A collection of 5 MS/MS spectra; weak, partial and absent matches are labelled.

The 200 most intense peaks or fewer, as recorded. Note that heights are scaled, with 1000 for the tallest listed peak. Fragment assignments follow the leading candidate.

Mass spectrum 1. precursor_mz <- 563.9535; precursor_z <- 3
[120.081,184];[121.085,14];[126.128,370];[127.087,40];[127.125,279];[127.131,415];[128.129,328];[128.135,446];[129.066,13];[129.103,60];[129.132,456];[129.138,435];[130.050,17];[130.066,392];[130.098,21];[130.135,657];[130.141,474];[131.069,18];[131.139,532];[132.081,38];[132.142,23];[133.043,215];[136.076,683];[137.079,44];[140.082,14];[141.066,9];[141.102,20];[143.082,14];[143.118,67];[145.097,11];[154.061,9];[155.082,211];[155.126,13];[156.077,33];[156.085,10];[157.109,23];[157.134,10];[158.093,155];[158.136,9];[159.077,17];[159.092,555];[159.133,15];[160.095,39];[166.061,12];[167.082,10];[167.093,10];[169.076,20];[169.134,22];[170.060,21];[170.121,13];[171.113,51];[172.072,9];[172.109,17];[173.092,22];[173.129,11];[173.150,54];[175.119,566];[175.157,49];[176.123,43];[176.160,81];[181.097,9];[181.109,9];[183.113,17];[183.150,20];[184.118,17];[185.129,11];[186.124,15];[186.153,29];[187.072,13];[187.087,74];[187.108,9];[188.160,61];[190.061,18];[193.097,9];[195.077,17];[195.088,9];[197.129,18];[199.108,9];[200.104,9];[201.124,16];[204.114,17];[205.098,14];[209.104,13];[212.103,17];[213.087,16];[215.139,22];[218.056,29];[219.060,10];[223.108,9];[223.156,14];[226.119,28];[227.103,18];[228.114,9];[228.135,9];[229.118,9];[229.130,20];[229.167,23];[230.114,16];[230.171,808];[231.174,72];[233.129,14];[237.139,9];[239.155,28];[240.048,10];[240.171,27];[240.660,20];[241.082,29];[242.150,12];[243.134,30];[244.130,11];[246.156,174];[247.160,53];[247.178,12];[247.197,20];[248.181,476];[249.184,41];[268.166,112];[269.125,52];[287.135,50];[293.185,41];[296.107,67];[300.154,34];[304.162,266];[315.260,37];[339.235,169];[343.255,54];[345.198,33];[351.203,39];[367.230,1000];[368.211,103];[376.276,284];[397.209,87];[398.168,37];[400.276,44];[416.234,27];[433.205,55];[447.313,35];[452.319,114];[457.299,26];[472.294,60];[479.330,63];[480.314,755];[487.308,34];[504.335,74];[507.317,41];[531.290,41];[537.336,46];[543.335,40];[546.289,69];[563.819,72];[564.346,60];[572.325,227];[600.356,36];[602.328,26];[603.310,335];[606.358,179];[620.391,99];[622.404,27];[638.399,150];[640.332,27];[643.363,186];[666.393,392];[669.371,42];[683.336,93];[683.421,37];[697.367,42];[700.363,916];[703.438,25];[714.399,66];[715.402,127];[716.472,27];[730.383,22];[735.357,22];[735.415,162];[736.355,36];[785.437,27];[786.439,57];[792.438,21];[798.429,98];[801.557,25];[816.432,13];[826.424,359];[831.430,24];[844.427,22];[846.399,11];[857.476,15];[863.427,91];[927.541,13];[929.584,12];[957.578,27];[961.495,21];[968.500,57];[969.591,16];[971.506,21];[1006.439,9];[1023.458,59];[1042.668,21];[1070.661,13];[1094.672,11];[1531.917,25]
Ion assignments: -
Putative peptide: unassigned

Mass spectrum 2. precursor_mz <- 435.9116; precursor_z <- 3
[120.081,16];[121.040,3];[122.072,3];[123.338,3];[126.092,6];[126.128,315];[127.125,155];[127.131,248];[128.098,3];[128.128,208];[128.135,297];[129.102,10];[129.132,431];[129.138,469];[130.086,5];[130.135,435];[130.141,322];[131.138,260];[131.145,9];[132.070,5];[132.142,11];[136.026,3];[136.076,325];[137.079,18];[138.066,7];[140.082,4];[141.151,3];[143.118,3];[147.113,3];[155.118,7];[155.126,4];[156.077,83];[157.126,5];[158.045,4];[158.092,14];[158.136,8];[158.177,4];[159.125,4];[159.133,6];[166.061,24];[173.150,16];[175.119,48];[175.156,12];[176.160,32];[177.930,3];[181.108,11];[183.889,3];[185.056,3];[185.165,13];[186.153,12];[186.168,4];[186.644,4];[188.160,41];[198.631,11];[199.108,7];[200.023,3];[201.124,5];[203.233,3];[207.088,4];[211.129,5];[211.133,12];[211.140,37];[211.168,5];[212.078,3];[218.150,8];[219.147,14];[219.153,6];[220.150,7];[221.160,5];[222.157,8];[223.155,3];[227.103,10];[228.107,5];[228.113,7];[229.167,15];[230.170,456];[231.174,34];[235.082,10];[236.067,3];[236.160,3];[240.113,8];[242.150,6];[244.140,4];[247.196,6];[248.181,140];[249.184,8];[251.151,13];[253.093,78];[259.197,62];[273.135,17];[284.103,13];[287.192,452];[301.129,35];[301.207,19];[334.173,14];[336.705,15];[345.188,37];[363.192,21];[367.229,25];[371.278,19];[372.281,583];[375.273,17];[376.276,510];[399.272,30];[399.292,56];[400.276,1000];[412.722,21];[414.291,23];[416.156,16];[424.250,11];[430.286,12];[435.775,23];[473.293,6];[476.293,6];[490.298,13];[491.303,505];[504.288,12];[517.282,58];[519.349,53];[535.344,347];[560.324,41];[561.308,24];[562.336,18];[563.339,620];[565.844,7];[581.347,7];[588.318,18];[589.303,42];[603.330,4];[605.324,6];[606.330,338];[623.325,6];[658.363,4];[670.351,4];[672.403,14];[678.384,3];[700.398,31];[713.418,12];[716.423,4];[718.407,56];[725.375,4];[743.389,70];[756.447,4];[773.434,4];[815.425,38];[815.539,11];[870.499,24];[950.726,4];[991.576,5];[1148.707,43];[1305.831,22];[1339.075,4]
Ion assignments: 376.276 (y1+ +K(tmt)) | 491.303 (y2+ +D) | 606.330 (y3+ +N(deam)) | 743.389 (y4+ +H) | 287.192 (b1+ +(tmt)-G) | 400.276 (b2+ +I) | 563.339 (b3+ +Y) | 700.398 (b4+ +H) | 815.425 (b5+ +N(deam)) | 473.293 (y2-H2O+) | 588.318 (y3-H2O+) | 589.303 (y3-NH3+) | 725.375 (y4-H2O+) | 363.192 (y4-H2O++) | 259.197 (a1+) | 372.281 (a2+) | 535.344 (a3+) | 672.403 (a4+) | 253.093 (int(HN(deam))) | 273.135 (int(YH-CO)) | 301.129 (int(YH)) | 416.156 (int(YHN(deam))) | 136.076 (immonium Y) | 230.170 (intact tag) | 126.128 (reporter ion) | 127.125 (reporter ion) | 127.131 (reporter ion) | 128.128 (reporter ion) | 128.135 (reporter ion) | 129.132 (reporter ion) | 129.138 (reporter ion) | 130.135 (reporter ion) | 130.141 (reporter ion) | 131.138 (reporter ion) | 131.145 (reporter ion) | 132.142 (reporter ion 13C) | 137.079 (immonium Y 13C) | 231.174 (intact tag 13C)
Putative peptide: (tmt)-GIYHN(deam)DK(tmt) - confident
Residues whose order the peaks leave open: none

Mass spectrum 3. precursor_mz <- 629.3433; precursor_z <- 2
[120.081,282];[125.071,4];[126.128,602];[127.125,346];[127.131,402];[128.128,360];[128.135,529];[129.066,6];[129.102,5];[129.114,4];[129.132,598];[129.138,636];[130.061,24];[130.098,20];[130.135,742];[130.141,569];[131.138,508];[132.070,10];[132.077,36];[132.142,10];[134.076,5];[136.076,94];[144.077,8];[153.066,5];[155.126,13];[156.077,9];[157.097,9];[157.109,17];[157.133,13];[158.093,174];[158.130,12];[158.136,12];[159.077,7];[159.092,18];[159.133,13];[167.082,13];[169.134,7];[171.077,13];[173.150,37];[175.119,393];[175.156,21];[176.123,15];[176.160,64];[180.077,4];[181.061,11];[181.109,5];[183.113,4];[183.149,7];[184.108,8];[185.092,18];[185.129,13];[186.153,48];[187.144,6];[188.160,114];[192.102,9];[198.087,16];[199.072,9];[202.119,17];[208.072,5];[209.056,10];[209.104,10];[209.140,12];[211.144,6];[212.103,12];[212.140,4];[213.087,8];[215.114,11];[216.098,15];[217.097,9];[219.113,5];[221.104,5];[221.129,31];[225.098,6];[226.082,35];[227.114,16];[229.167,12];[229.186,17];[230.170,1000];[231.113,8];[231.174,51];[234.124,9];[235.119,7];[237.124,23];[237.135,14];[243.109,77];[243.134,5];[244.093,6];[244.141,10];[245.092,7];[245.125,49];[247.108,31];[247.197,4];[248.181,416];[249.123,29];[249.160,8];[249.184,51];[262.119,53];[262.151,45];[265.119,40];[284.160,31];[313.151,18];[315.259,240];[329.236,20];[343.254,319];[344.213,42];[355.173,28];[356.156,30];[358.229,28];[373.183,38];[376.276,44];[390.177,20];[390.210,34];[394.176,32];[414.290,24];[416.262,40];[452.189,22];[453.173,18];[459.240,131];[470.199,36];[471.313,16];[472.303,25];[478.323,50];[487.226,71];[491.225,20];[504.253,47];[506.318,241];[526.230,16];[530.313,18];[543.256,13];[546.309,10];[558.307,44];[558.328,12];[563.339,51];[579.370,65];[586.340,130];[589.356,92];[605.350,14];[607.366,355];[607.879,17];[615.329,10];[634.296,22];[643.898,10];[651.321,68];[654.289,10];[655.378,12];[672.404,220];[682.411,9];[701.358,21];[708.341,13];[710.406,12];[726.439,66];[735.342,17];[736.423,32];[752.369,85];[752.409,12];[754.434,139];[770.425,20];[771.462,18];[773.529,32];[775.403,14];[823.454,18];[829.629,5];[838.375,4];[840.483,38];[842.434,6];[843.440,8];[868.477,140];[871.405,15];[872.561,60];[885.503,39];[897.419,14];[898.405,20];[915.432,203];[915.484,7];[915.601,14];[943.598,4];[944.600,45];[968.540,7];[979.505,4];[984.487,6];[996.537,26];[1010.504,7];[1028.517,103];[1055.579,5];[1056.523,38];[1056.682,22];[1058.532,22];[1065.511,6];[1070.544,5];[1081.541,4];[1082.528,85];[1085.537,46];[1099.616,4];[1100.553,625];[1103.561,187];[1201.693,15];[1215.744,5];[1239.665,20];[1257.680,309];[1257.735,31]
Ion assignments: 175.119 (y1+ +R) | 262.151 (y2+ +S) | 390.210 (y3+ +Q) | 504.253 (y4+ +N) | 651.321 (y5+ +F) | 752.369 (y6+ +T) | 915.432 (y7+ +Y) | 343.254 (b1+ +(tmt)-L) | 506.318 (b2+ +Y) | 607.366 (b3+ +T) | 754.434 (b4+ +F) | 868.477 (b5+ +N) | 996.537 (b6+ +Q) | 157.109 (y1-H2O+) | 158.093 (y1-NH3+) | 244.141 (y2-H2O+) | 245.125 (y2-NH3+) | 373.183 (y3-NH3+) | 487.226 (y4-NH3+) | 634.296 (y5-NH3+) | 735.342 (y6-NH3+) | 897.419 (y7-H2O+) | 898.405 (y7-NH3+) | 589.356 (b3-H2O+) | 736.423 (b4-H2O+) | 979.505 (b6-NH3+) | 315.259 (a1+) | 478.323 (a2+) | 579.370 (a3+) | 726.439 (a4+) | 840.483 (a5+) | 968.540 (a6+) | 1257.680 (parent+) | 390.177 (int(FNQ)) | 491.225 (int(TFNQ)) | 526.230 (int(YTFN)) | 120.081 (immonium F) | 129.114 (immonium R) | 136.076 (immonium Y) | 230.170 (intact tag) | 126.128 (reporter ion) | 127.125 (reporter ion) | 127.131 (reporter ion) | 128.128 (reporter ion) | 128.135 (reporter ion) | 129.132 (reporter ion) | 129.138 (reporter ion) | 130.135 (reporter ion) | 130.141 (reporter ion) | 131.138 (reporter ion) | 132.142 (reporter ion 13C) | 176.123 (y1+ 13C) | 231.174 (intact tag 13C)
Putative peptide: (tmt)-LYTFNQSR - probable
Residues whose order the peaks leave open: none

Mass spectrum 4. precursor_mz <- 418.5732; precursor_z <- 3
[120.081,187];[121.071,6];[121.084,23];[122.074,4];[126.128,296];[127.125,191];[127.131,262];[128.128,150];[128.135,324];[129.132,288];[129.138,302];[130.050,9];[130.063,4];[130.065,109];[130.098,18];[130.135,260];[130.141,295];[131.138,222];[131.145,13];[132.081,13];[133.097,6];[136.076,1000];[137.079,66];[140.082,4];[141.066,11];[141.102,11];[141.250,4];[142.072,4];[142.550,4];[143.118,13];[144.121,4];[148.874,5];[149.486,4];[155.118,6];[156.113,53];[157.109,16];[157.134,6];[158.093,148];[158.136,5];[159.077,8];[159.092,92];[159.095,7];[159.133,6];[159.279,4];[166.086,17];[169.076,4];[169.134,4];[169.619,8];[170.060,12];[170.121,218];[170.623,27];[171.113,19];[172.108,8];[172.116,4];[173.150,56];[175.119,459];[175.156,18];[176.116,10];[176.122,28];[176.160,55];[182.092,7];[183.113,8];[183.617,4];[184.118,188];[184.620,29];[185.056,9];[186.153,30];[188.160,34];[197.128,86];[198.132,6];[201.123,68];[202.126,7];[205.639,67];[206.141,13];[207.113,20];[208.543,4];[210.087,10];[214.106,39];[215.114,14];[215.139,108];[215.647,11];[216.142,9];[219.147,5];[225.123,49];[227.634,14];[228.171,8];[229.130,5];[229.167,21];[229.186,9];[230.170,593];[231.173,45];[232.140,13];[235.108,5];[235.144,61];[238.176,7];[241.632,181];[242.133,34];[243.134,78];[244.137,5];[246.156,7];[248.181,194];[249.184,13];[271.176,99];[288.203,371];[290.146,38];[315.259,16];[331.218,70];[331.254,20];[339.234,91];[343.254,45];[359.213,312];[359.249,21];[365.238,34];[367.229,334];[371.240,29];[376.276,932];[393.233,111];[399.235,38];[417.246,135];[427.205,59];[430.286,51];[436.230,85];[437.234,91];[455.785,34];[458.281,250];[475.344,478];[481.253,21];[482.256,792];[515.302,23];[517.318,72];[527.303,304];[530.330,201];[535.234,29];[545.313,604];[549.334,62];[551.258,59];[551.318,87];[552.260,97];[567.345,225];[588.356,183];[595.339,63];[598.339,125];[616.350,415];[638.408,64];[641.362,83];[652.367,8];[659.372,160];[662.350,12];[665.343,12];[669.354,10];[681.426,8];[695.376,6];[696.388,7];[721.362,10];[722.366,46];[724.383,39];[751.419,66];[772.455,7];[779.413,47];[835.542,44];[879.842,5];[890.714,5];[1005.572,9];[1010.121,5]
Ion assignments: 175.119 (y1+ +R) | 288.203 (y2+ +I) | 530.330 (y4+ +LE) | 659.372 (y5+ +E) | 772.455 (y6+ +L) | 367.229 (b1+ +(tmt)-H) | 184.118 (b1++) | 482.256 (b2+ +D) | 241.632 (b2++) | 595.339 (b3+ +L) | 724.383 (b4+ +E) | 157.109 (y1-H2O+) | 158.093 (y1-NH3+) | 271.176 (y2-NH3+) | 399.235 (y3-H2O+) | 641.362 (y5-H2O+) | 339.234 (a1+) | 567.345 (a3+) | 696.388 (a4+) | 230.170 (intact tag) | 126.128 (reporter ion) | 127.125 (reporter ion) | 127.131 (reporter ion) | 128.128 (reporter ion) | 128.135 (reporter ion) | 129.132 (reporter ion) | 129.138 (reporter ion) | 130.135 (reporter ion) | 130.141 (reporter ion) | 131.138 (reporter ion) | 131.145 (reporter ion) | 176.122 (y1+ 13C) | 184.620 (b1++ 13C) | 231.173 (intact tag 13C) | 242.133 (b2++ 13C)
Putative peptide: (tmt)-HDLELEIR - confident
Residues whose order the peaks leave open: L5-E6

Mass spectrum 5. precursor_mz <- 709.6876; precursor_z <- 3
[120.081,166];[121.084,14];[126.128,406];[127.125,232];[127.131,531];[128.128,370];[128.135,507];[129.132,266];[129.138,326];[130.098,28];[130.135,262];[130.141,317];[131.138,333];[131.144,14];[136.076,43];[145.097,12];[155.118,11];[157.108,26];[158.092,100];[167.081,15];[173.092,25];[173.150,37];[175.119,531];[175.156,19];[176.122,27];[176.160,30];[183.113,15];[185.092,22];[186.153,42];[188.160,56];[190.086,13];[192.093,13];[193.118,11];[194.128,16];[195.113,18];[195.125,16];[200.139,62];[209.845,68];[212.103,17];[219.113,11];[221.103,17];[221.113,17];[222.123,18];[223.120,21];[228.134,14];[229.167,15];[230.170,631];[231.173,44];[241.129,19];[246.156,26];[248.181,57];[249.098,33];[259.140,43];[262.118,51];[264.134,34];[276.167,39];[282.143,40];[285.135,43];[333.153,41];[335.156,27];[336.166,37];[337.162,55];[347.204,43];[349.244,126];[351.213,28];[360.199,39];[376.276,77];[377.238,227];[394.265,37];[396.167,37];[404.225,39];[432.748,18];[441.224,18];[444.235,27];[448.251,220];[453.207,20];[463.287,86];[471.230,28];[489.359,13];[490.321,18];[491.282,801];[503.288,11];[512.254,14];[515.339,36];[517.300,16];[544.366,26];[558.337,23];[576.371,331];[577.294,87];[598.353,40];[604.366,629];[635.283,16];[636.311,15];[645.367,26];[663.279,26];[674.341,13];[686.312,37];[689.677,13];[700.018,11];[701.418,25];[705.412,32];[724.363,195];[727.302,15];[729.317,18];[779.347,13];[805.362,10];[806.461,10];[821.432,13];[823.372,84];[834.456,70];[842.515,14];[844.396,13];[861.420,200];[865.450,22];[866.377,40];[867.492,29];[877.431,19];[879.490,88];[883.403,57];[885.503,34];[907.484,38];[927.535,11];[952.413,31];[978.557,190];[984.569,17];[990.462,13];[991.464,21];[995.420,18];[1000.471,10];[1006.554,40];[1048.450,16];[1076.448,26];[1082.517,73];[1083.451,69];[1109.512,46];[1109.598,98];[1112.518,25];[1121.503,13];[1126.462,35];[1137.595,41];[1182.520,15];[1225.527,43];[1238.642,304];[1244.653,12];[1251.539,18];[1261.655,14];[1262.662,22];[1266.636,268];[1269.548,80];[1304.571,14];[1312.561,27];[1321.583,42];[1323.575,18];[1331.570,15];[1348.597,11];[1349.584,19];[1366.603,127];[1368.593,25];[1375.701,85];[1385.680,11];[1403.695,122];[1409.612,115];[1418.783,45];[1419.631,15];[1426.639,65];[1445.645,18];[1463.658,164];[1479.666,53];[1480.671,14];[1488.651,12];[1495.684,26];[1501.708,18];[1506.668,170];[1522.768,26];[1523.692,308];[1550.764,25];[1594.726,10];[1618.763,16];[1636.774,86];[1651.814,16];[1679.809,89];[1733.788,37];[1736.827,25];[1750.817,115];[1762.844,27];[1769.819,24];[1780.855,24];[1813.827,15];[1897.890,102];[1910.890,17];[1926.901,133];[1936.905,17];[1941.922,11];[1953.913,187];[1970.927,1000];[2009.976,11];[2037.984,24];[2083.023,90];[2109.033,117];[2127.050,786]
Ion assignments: -
Putative peptide: not identified

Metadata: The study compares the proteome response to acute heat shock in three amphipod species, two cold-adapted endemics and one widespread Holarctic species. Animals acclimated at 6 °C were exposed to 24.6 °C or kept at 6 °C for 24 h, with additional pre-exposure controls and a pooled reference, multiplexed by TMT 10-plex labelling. Digestion of the proteins employed trypsin. These spectra were measured on Q Exactive. Peaks come from MaxQuant's processed lists, in which most multiply charged fragments are given as 1+.